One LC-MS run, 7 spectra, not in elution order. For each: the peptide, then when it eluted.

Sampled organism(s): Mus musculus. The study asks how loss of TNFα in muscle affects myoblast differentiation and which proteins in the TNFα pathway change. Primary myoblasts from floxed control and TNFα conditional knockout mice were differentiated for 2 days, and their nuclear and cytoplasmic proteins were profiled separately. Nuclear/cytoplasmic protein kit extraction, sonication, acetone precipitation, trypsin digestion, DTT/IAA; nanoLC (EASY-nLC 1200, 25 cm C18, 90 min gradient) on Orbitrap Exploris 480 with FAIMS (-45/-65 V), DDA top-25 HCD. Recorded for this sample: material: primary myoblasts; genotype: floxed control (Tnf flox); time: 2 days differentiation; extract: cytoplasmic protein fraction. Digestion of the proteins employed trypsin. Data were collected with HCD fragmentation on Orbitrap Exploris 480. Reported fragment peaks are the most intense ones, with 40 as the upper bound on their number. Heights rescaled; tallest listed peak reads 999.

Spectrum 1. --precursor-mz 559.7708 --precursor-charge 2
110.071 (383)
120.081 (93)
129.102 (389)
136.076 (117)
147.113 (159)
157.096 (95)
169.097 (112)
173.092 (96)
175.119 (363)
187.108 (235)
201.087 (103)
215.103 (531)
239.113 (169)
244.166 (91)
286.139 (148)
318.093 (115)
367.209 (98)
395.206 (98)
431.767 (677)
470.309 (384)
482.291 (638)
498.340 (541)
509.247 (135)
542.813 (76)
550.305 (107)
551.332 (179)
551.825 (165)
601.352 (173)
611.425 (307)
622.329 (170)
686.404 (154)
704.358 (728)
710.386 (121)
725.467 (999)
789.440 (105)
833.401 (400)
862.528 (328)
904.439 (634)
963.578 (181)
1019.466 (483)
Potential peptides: {"VDAECMPVVR": "almost certain"}
Ions assigned: [(175.12, "y1"), (470.31, "y4"), (601.35, "y5"), (704.36, "y6"), (833.40, "y7"), (904.44, "y8"), (1019.47, "y9"), (215.10, "b2"), (286.14, "b3"), (187.11, "a2")]
Elution time: 38.4 minutes

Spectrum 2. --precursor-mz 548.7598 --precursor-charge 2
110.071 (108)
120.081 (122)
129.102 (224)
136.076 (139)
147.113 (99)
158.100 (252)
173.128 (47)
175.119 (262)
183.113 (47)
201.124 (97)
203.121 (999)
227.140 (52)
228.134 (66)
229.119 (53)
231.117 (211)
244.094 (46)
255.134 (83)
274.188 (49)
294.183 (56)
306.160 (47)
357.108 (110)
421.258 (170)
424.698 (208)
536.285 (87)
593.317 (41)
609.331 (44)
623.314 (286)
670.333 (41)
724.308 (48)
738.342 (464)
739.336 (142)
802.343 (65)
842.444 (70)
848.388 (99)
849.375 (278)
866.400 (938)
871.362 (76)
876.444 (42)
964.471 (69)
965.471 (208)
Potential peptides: {"MVQN(deam)SDFVR": "almost certain"}
Ions assigned: [(175.12, "y1"), (274.19, "y2"), (421.26, "y3"), (536.29, "y4"), (623.31, "y5"), (738.34, "y6"), (866.40, "y7"), (965.47, "y8"), (231.12, "b2"), (848.39, "y7-H2O"), (849.38, "y7-NH3"), (424.70, "y7-H2O 2+"), (203.12, "a2"), (228.13, "VQ internal"), (244.09, "QN(deam) internal"), (120.08, "F immonium")]
Elution time: 26.5 minutes

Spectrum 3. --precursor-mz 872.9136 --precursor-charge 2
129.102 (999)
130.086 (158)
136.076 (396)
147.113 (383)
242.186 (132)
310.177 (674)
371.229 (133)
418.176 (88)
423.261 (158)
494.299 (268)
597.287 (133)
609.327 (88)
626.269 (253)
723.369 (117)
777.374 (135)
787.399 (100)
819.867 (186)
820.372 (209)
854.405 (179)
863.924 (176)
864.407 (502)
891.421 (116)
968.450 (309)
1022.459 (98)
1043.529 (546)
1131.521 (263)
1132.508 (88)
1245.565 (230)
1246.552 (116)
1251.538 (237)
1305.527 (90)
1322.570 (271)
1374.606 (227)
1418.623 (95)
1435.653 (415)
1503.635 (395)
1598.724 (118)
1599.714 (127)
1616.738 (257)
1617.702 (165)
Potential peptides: {"KLEENYNMNDALYK": "almost certain"}
Ions assigned: [(147.11, "y1"), (310.18, "y2"), (423.26, "y3"), (494.30, "y4"), (609.33, "y5"), (723.37, "y6"), (854.41, "y7"), (968.45, "y8"), (1131.52, "y9"), (1245.57, "y10"), (1374.61, "y11"), (1503.64, "y12"), (1616.74, "y13"), (242.19, "b2"), (371.23, "b3"), (777.37, "b6"), (891.42, "b7"), (1022.46, "b8"), (1251.54, "b10"), (626.27, "b10 2+"), (1322.57, "b11"), (1435.65, "b12"), (1598.72, "b13"), (129.10, "y1-H2O"), (130.09, "y1-NH3"), (1599.71, "y13-NH3"), (597.29, "b5-NH3"), (1305.53, "b11-NH3"), (1418.62, "b12-NH3"), (863.92, "p-H2O 2+"), (864.41, "p-NH3 2+"), (136.08, "Y immonium")]
Elution time: 34.3 minutes

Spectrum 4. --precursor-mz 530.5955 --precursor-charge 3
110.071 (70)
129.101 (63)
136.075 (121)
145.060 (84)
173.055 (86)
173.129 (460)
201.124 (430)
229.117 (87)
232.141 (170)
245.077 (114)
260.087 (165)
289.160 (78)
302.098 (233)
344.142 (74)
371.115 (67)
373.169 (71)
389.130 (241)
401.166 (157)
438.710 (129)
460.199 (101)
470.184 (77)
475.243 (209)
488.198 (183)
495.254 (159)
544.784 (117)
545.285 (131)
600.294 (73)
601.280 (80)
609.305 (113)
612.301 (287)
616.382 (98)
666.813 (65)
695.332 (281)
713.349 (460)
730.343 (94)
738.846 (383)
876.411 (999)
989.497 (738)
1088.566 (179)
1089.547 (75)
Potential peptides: {"LSGDEVIYTHWNR": "almost certain"}
Ions assigned: [(289.16, "y2"), (475.24, "y3"), (612.30, "y4"), (713.35, "y5"), (876.41, "y6"), (438.71, "y6 2+"), (989.50, "y7"), (495.25, "y7 2+"), (1088.57, "y8"), (544.78, "y8 2+"), (609.31, "y9 2+"), (695.33, "y11 2+"), (738.85, "y12 2+"), (201.12, "b2"), (373.17, "b4"), (601.28, "b6"), (730.34, "y12-NH3 2+"), (173.13, "a2"), (145.06, "SG internal"), (173.06, "GD internal"), (229.12, "EV internal"), (245.08, "DE internal"), (260.09, "SGD internal"), (302.10, "GDE internal"), (389.13, "SGDE internal"), (401.17, "GDEV internal"), (110.07, "H immonium"), (136.08, "Y immonium"), (545.29, "y8 2+ M+1")]
Elution time: 44.1 minutes

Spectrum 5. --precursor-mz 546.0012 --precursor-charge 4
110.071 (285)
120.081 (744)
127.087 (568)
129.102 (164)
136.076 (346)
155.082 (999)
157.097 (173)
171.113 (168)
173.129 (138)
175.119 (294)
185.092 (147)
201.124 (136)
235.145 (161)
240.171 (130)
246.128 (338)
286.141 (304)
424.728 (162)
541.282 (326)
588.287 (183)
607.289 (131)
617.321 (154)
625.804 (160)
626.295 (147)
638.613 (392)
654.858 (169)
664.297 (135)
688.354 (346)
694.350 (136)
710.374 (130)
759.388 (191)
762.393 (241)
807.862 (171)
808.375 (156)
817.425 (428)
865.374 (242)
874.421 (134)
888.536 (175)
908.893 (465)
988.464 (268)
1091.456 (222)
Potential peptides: {"GPLPSN(deam)GVMHVDEC(cam)VEFHR": "almost certain"}
Ions assigned: [(175.12, "y1"), (588.29, "y4"), (1091.46, "y8"), (664.30, "y10 2+"), (807.86, "y13 2+"), (865.37, "y14 2+"), (908.89, "y15 2+"), (638.61, "y16 3+"), (155.08, "b2"), (127.09, "a2"), (240.17, "a3"), (129.10, "GV-CO internal"), (157.10, "GV internal"), (185.09, "PS internal"), (110.07, "H immonium"), (120.08, "F immonium")]
Elution time: 52.2 minutes

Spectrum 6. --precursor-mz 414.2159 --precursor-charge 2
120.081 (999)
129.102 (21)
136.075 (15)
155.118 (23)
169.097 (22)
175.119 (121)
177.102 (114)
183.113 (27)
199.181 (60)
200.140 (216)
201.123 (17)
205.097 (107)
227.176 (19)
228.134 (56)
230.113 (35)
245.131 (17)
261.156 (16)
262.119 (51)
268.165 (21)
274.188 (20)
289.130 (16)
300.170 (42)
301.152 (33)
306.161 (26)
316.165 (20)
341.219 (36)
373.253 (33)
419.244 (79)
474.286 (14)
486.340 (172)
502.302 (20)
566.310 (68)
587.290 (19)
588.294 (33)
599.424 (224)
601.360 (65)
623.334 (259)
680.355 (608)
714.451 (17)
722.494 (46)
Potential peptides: {"FGGFLMR": "almost certain"}
Ions assigned: [(175.12, "y1"), (306.16, "y2"), (419.24, "y3"), (566.31, "y4"), (623.33, "y5"), (680.36, "y6"), (205.10, "b2"), (262.12, "b3"), (289.13, "y2-NH3"), (177.10, "a2"), (245.13, "LM internal"), (120.08, "F immonium")]
Elution time: 53.8 minutes

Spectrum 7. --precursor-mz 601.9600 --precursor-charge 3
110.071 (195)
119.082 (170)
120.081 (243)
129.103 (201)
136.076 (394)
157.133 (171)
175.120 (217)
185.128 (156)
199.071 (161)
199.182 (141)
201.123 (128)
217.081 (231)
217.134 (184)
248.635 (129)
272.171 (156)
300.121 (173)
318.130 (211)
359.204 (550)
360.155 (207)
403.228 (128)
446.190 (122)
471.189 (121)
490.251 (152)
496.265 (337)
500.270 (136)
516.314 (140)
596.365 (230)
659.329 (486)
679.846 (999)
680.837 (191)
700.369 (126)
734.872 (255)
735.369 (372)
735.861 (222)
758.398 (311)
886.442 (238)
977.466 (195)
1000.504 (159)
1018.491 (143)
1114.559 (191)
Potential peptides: {"TN(deam)TQPFDLQVYHPSR": "almost certain"}
Ions assigned: [(175.12, "y1"), (359.20, "y3"), (496.27, "y4"), (248.64, "y4 2+"), (659.33, "y5"), (758.40, "y6"), (886.44, "y7"), (500.27, "y8 2+"), (1114.56, "y9"), (679.85, "y11 2+"), (217.08, "b2"), (318.13, "b3"), (446.19, "b4"), (734.87, "y12-H2O 2+"), (735.37, "y12-NH3 2+"), (199.07, "b2-H2O"), (300.12, "b3-H2O"), (360.16, "PFD internal"), (700.37, "PFDLQV internal"), (110.07, "H immonium"), (120.08, "F immonium"), (136.08, "Y immonium")]
Elution time: 50.9 minutes